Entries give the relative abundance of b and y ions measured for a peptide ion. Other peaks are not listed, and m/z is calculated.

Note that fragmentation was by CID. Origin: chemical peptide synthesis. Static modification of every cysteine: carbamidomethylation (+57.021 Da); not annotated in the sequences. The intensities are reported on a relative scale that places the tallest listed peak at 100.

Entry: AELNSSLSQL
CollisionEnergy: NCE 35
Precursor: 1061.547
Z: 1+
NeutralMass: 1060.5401
peaks:
  347.193: 3  # y3
  428.214: 4  # b4
  460.277: 4  # y4
  515.246: 7  # b5
  547.309: 8  # y5
  602.278: 13  # b6
  634.341: 15  # y6
  715.362: 48  # b7
  748.384: 17  # y7
  802.394: 37  # b8
  861.468: 30  # y8
  930.453: 100  # b9
  990.510: 4  # y9

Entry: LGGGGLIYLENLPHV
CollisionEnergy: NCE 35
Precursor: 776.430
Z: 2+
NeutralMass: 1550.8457
peaks:
  255.145: 4  # y2
  342.177: 6  # b5
  352.198: 24  # y3
  411.229: 2  # y7++
  455.261: 20  # b6
  465.282: 9  # y4
  568.345: 20  # b7
  579.325: 14  # y5
  691.377: 4  # y13++
  708.367: 25  # y6
  717.891: 9  # b14++
  719.888: 3  # y14++
  731.409: 15  # b8
  821.452: 34  # y7
  844.493: 10  # b9
  973.535: 8  # b10
  984.515: 100  # y8
  1087.578: 8  # b11
  1097.599: 42  # y9
  1200.662: 17  # b12
  1210.683: 4  # y10
  1267.704: 2  # y11

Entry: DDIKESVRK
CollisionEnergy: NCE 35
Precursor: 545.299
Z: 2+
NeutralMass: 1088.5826
peaks:
  231.061: 1  # b2
  303.214: 2  # y2
  344.145: 2  # b3
  373.730: 15  # y6++
  402.282: 2  # y3
  430.272: 100  # y7++
  472.240: 10  # b4
  487.785: 33  # y8++
  489.314: 20  # y4
  601.283: 6  # b5
  618.357: 43  # y5
  746.452: 17  # y6
  943.484: 3  # b8

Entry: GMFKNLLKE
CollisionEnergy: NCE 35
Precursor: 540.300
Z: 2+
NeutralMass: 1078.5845
peaks:
  189.069: 3  # b2
  276.155: 36  # y2
  336.138: 3  # b3
  372.734: 5  # y6++
  389.239: 9  # y3
  446.269: 46  # y7++
  464.233: 4  # b4
  466.773: 6  # b8++
  502.324: 6  # y4
  511.789: 7  # y8++
  578.276: 4  # b5
  616.366: 26  # y5
  691.360: 14  # b6
  744.461: 28  # y6
  804.444: 100  # b7
  891.530: 18  # y7
  932.539: 9  # b8

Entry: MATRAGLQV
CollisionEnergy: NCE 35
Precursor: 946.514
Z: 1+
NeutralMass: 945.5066
peaks:
  304.133: 3  # b3
  416.250: 4  # y4
  460.234: 37  # b4
  487.287: 6  # y5
  531.271: 11  # b5
  588.292: 9  # b6
  643.389: 14  # y6
  701.376: 33  # b7
  744.436: 10  # y7
  815.473: 5  # y8
  829.435: 100  # b8

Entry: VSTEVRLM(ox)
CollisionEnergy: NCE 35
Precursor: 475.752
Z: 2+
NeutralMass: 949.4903
peaks:
  166.053: 5  # y1
  187.108: 27  # b2
  279.137: 18  # y2
  382.702: 100  # y6++
  417.198: 27  # b4
  426.218: 18  # y7++
  435.238: 41  # y3
  516.266: 9  # b5
  534.307: 64  # y4
  663.349: 27  # y5
  672.367: 14  # b6
  764.397: 82  # y6
  785.452: 14  # b7
  851.429: 18  # y7

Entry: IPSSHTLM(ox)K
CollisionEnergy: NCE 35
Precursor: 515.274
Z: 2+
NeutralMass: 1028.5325
peaks:
  211.144: 3  # b2
  294.148: 1  # y2
  407.232: 1  # y3
  410.205: 8  # y7++
  458.731: 100  # y8++
  508.280: 5  # y4
  623.315: 1  # b6
  645.339: 2  # y5
  732.371: 3  # y6
  736.399: 2  # b7
  819.403: 15  # y7
  883.434: 4  # b8
  916.456: 5  # y8

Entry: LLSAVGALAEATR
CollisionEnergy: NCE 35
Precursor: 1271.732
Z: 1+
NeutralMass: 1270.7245
peaks:
  476.246: 15  # y4
  484.313: 3  # b5
  541.334: 4  # b6
  547.283: 22  # y5
  612.372: 43  # b7
  660.367: 31  # y6
  725.456: 35  # b8
  731.405: 51  # y7
  788.426: 53  # y8
  796.493: 22  # b9
  887.495: 61  # y9
  925.535: 13  # b10
  958.532: 87  # y10
  996.572: 9  # b11
  1045.564: 100  # y11
  1097.620: 12  # b12
  1158.648: 26  # y12

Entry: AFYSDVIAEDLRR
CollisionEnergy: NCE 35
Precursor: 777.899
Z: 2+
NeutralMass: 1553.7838
peaks:
  380.209: 4  # y6++
  382.176: 4  # b3
  436.751: 4  # y7++
  444.304: 36  # y3
  469.208: 2  # b4
  486.285: 100  # y8++
  543.799: 7  # y9++
  559.331: 13  # y4
  584.235: 9  # b5
  587.315: 9  # y10++
  668.846: 24  # y11++
  683.304: 17  # b6
  688.374: 4  # y5
  742.381: 47  # y12++
  759.411: 20  # y6
  796.388: 8  # b7
  867.425: 6  # b8
  872.495: 7  # y7
  971.563: 4  # y8
  996.467: 4  # b9
  1086.590: 2  # y9
  1111.494: 5  # b10
  1173.622: 3  # y10
  1336.686: 1  # y11
  1380.679: 21  # b12